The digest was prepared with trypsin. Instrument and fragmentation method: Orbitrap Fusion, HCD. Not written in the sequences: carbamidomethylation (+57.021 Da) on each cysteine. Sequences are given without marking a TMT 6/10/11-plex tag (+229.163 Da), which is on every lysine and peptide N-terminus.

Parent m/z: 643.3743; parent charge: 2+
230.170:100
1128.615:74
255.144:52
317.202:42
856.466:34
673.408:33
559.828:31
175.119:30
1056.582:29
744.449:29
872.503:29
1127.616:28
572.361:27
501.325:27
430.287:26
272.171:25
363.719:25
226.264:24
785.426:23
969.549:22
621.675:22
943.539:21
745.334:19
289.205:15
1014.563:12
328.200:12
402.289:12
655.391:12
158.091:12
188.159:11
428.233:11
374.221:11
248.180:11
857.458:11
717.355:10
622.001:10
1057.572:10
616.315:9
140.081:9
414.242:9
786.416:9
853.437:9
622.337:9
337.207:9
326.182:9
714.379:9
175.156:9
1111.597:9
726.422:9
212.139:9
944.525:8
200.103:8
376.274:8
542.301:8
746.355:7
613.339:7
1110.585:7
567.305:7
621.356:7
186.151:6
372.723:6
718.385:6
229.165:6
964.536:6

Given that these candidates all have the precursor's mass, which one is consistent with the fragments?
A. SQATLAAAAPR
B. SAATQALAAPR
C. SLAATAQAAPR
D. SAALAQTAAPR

C, sequence SLAATAQAAPR. A count of matched b and y ions gives 8 for A, 10 for B, 18 for C and 10 for D.

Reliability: secure, 99%
Assignments:
ion	m/z
tag ion	230.170
y2-17	255.144
b1	317.202
y9	856.466
b5	673.408
y1	175.119
b6	744.449
b7	872.503
b4	572.361
b3	501.325
b2	430.287
y2	272.171
y8	785.426
y10	969.549
b8	943.539
a1	289.205
b9	1014.563
a2	402.289
b5-18	655.391
y1-17	158.091
y4	414.242
y3-17	326.182
y7	714.379
b6-18	726.422
internal AQ	200.103
y5	542.301
y6	613.339